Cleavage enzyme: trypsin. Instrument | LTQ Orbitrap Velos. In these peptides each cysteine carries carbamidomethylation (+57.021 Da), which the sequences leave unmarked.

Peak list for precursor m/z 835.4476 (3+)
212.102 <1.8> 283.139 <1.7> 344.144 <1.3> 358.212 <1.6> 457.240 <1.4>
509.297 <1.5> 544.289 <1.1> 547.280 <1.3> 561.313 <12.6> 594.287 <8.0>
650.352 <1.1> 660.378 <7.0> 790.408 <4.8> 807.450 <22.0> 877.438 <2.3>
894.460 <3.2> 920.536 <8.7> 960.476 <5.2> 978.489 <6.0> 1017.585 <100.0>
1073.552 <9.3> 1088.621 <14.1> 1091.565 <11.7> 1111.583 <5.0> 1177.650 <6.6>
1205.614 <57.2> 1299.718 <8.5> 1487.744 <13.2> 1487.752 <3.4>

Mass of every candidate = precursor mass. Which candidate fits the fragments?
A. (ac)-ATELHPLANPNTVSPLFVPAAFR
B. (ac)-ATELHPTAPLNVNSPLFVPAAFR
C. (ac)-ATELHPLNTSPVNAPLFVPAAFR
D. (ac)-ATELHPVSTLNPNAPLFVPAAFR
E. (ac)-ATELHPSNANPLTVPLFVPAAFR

It's D: (ac)-ATELHPVSTLNPNAPLFVPAAFR.

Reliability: high
Peak labels: 212.102 (internal NP), 283.139 (internal PNA), 344.144 (b3), 358.212 (internal PLF), 509.297 (y9++), 544.289 (y5-NH3), 561.313 (y5), 594.287 (b5), 660.378 (y6), 790.408 (b7), 807.450 (y7), 877.438 (b8), 920.536 (y8), 960.476 (b9-H2O), 978.489 (b9), 1017.585 (y9), 1073.552 (b10-H2O), 1088.621 (y10), 1091.565 (b10), 1205.614 (b11), 1299.718 (y12), 1487.752 (b14)